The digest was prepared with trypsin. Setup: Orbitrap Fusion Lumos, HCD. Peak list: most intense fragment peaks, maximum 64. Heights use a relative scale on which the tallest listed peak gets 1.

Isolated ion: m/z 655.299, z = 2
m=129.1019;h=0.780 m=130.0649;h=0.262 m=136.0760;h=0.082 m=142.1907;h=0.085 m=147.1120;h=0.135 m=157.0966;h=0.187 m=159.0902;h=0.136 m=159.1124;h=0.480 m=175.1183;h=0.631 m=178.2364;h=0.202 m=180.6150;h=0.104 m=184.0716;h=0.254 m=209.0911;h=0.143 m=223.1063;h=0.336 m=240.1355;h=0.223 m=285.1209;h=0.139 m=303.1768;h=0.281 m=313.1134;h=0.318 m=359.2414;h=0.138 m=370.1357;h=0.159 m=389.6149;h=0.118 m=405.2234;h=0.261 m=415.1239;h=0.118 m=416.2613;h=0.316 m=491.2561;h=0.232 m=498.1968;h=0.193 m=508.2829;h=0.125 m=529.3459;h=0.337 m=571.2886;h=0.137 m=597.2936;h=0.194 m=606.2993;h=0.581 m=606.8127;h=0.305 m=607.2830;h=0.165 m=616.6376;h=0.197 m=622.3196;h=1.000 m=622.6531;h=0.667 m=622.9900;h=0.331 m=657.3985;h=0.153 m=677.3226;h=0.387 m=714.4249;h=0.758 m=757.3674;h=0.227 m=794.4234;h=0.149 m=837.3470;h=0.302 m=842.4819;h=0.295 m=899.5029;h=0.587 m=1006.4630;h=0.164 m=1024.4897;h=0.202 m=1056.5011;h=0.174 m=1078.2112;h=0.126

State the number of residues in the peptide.
12 residues long.

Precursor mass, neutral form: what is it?
1308.583 Da, from (m/z − 1.00728) × 2.

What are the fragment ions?
175.1183 y1, 184.0716 b3-H3PO4, 303.1768 y2, 313.1134 b4-H3PO4, 370.1357 b5-H3PO4, 416.2613 y3, 498.1968 b6-H3PO4, 529.3459 y4, 657.3985 y5, 714.4249 y6, 842.4819 y7, 899.5029 y8

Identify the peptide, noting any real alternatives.
GS[+79.9663]GEGQGQILQR
Conf.: secure, 99%

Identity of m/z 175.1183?
m/z 175.1183 is due to y1, that is, the last residue (R), charge 1+.